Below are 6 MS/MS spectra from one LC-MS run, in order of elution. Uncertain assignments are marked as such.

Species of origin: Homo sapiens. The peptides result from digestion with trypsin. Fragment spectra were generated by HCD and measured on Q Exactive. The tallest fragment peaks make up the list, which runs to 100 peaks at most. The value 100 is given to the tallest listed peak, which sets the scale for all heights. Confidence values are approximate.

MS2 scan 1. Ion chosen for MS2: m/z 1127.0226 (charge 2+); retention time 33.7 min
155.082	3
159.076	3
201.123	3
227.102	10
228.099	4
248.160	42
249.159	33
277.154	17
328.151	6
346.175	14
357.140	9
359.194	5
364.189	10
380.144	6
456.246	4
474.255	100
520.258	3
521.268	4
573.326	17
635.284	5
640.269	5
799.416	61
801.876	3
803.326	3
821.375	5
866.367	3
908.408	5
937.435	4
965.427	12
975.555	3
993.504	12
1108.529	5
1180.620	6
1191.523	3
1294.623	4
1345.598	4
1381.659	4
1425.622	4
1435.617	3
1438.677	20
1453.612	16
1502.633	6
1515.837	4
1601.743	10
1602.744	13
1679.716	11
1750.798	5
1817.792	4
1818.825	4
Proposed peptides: {"YLSASEYGSSVDGHPEVPETK as its M+1 isotope": 0.99}
Theoretical neutral mass: 2251.0281 Da; Cleavages seen: 13 of 20; Protein: Actin filament-associated protein 1-like 2 (AFAP1L2, Q8N4X5); Measured neutral mass: 2252.031 Da (M+1 peak); Residues the ladder does not order: Y1-L2, S5-E6, S10-V11, G13-H14, P15-E16, P18-E19, T20-K21
Matched peaks:
| m/z | ion |
|---|---|
| 248.16 | y2+ +TK |
| 474.26 | y4+ +PE |
| 573.33 | y5+ +V |
| 799.42 | y7+ +PE |
| 993.50 | y9+ +GH |
| 1108.53 | y10+ +D |
| 1294.62 | y12+ +SV |
| 1381.66 | y13+ +S |
| 1438.68 | y14+ +G |
| 1601.74 | y15+ +Y |
| 1817.79 | y17+ +SE |
| 277.15 | b2+ +YL |
| 364.19 | b3+ +S |
| 1453.61 | b14+ |
| 1679.72 | b16+ +PE |
| 359.19 | y3-H2O+ |
| 456.25 | y4-H2O+ |
| 346.18 | b3-H2O+ |
| 1435.62 | b14-H2O+ |
| 249.16 | a2+ |
| 1425.62 | a14+ |
| 159.08 | int SA |
| 201.12 | int LS |
| 227.10 | int PE |
| 328.15 | int PET |
| 380.14 | int SEY |
| 1602.74 | y15+ isotope |

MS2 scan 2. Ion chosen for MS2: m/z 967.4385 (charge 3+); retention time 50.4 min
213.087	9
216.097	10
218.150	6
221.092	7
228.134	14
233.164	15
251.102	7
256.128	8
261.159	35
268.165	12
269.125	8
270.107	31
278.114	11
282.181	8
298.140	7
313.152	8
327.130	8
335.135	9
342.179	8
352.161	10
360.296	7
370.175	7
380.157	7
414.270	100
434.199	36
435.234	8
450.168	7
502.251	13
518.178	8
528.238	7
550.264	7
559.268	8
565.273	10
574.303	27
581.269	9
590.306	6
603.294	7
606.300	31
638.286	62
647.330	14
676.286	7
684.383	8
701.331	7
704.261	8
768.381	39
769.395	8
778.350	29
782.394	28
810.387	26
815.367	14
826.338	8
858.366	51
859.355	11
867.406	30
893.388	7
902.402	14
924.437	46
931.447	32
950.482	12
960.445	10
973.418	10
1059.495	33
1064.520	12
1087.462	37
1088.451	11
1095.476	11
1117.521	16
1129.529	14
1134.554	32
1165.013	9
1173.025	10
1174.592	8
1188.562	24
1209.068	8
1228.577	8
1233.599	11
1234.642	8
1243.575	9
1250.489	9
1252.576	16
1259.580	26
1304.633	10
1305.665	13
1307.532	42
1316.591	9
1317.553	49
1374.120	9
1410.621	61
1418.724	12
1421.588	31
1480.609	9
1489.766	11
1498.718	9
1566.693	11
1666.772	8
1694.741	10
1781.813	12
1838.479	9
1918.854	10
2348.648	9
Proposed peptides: {"GPN[Deamidated]GASAGVAAQHSQC[Carbamidomethyl]FAAWYGHC[Carbamidomethyl]PGLK": 0.95}
Theoretical neutral mass: 2899.2919 Da; Mass error: +0.6 ppm; Cleavages seen: 16 of 27; Protein: Pyruvate dehydrogenase E1 component subunit beta, mitochondrial (PDHB, P11177); Measured neutral mass: 2899.294 Da; Residues the ladder does not order: G1-N3, A5-A7, G8-A10, A11-Q12, C16-F17, P25-K28
Matched peaks:
| m/z | ion |
|---|---|
| 414.27 | y4+ |
| 574.30 | y5+ +C[Carbamidomethyl] |
| 768.38 | y7+ +GH |
| 931.45 | y8+ +Y |
| 1117.52 | y9+ +W |
| 559.27 | y9++ |
| 1188.56 | y10+ +A |
| 1259.58 | y11+ +A |
| 1566.69 | y13+ +C[Carbamidomethyl]F |
| 1694.74 | y14+ +Q |
| 1781.81 | y15+ +S |
| 1918.85 | y16+ +H |
| 1059.50 | y18++ +AQ |
| 1173.03 | y21++ +GVA |
| 270.11 | b3+ +GPN[Deamidated] |
| 327.13 | b4+ +G |
| 1095.48 | b22++ |
| 1243.58 | y23-NH3++ |
| 380.16 | b5-H2O+ |
| 1316.59 | b15-H2O+ |
| 216.10 | int GAS |
| 228.13 | int AGV |
| 268.17 | int PGL |
| 518.18 | int YGHC[Carbamidomethyl] |

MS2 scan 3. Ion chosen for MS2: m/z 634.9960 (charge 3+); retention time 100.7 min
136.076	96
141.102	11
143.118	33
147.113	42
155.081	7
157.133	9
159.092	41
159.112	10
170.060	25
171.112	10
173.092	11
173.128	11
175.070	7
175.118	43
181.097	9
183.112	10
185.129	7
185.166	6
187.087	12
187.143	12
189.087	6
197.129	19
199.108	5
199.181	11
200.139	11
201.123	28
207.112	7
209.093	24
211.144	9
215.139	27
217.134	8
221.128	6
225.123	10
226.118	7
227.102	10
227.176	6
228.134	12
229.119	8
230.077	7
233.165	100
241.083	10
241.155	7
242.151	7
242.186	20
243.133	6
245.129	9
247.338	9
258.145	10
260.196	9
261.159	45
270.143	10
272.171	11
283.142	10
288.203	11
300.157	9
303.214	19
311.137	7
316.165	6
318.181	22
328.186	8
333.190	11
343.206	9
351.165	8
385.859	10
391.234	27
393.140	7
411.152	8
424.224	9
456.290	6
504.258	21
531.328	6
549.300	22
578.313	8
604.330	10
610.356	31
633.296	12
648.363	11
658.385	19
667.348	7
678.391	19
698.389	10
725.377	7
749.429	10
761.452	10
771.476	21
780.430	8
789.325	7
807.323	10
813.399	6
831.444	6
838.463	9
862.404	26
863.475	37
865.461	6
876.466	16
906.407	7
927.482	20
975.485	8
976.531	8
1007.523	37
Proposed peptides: {"DKIFYLFLTQEGNWK as its M+1 isotope": 0.75}
Measured neutral mass: 1901.966 Da (M+1 peak)
Matched peaks:
| m/z | ion |
|---|---|
| 147.11 | y1+ +K |
| 333.19 | y2+ +W |
| 504.26 | y4+ +GN |
| 633.30 | y5+ +E |
| 862.40 | y7+ +TQ |
| 975.49 | y8+ +L |
| 667.35 | b5+ |
| 780.43 | b6+ +L |
| 927.48 | b7+ +F |
| 316.17 | y2-NH3+ |
| 226.12 | b2-H2O+ |
| 227.10 | b2-NH3+ |
| 424.22 | int IFY |
| 136.08 | immonium Y |
| 159.09 | immonium W |

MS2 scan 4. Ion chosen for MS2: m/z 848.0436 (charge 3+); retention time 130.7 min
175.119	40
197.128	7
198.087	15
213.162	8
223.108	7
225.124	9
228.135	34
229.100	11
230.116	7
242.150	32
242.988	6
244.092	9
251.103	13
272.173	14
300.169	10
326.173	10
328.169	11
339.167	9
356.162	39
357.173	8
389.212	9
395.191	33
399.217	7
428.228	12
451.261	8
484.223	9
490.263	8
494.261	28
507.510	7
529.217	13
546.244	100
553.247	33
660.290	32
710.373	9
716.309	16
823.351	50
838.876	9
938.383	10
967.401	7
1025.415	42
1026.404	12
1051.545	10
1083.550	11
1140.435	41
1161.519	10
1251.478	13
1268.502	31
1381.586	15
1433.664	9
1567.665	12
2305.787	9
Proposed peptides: {"C[Pyro-carbamidomethyl]IVQSYLQWLQDSDYNPNC[Carbamidomethyl]R": 0.70}
Measured neutral mass: 2541.109 Da
Matched peaks:
| m/z | ion |
|---|---|
| 175.12 | y1+ +R |
| 546.24 | y4+ +PNC[Carbamidomethyl] |
| 660.29 | y5+ +N |
| 823.35 | y6+ +Y |
| 938.38 | y7+ +D |
| 1025.42 | y8+ +S |
| 1140.44 | y9+ +D |
| 1268.50 | y10+ +Q |
| 1381.59 | y11+ +L |
| 1567.67 | y12+ +W |
| 356.16 | b3+ +C[Pyro-carbamidomethyl]IV |
| 484.22 | b4+ +Q |
| 1161.52 | b9+ |
| 529.22 | y4-NH3+ |
| 1251.48 | y10-NH3+ |
| 553.25 | b5-H2O+ |
| 716.31 | b6-H2O+ |
| 229.10 | a2+ |
| 328.17 | a3+ |
| 213.16 | int IV |
| 223.11 | int SY-CO |
| 228.14 | int VQ |
| 242.15 | int LQ |
| 244.09 | int QD |
| 251.10 | int SY |
| 300.17 | int WL |
| 428.23 | int LQW |

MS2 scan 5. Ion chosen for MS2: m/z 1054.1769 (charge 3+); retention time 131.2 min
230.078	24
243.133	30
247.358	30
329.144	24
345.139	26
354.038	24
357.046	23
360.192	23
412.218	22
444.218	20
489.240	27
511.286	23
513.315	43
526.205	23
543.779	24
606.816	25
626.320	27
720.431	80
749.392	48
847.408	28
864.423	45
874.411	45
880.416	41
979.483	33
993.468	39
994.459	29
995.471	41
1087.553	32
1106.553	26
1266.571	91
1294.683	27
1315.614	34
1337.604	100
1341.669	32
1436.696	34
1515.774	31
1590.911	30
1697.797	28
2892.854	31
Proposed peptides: {"LREC[Carbamidomethyl]ESVLVNDFFLVAC[Carbamidomethyl]LEDFIENAR as its M+2 isotope": 0.65, "LREC[Carbamidomethyl]ESVLVN[Deamidated]DFFLVAC[Carbamidomethyl]LEDFIENAR as its M+1 isotope": 0.25}
Protein: Eukaryotic translation initiation factor 3 subunit E (EIF3E, P60228); Measured neutral mass: 3159.509 Da (M+2 peak)
Matched peaks for the first candidate:
| m/z | ion |
|---|---|
| 489.24 | y4+ |
| 749.39 | y6+ +FI |
| 864.42 | y7+ +D |
| 993.47 | y8+ +E |
| 1106.55 | y9+ +L |
| 1266.57 | y10+ +C[Carbamidomethyl] |
| 1337.60 | y11+ +A |
| 1436.70 | y12+ +V |
| 874.41 | b7+ |
| 543.78 | b9++ +LV |
| 1315.61 | b11+ +ND |
| 847.41 | y7-NH3+ |
| 329.14 | int VND |

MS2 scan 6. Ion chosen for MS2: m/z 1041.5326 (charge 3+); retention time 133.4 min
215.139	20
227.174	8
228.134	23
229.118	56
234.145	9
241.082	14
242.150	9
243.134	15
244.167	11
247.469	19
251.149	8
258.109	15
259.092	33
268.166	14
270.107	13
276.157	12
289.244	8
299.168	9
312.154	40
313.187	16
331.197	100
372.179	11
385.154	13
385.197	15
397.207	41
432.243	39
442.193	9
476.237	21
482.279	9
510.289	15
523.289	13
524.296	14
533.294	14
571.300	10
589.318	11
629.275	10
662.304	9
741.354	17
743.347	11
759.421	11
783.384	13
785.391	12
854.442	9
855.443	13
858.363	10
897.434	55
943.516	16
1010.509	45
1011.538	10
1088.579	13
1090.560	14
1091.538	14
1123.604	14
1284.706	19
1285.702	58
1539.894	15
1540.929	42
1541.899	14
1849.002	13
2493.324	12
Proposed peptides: {"DIVSIQELIEVEEEEEILLNSYTTPSK as its M+2 isotope": 0.90}
Theoretical neutral mass: 3119.5649 Da; Cleavages seen: 10 of 26; Protein: DNA polymerase alpha subunit B (POLA2, Q14181); Measured neutral mass: 3121.576 Da (M+2 peak); Residues the ladder does not order: D1-I2, V3-E7, L8-I17, S21-Y22, S26-K27
Matched peaks:
| m/z | ion |
|---|---|
| 234.15 | y2+ +SK |
| 331.20 | y3+ +P |
| 432.24 | y4+ +T |
| 533.29 | y5+ +T |
| 783.38 | y7+ +SY |
| 897.43 | y8+ +N |
| 1010.51 | y9+ +L |
| 1123.60 | y10+ +L |
| 229.12 | b2+ +DI |
| 785.39 | b7+ |
| 313.19 | y3-H2O+ |
| 397.21 | b4-H2O+ |
| 510.29 | b5-H2O+ |
| 372.18 | int EEI |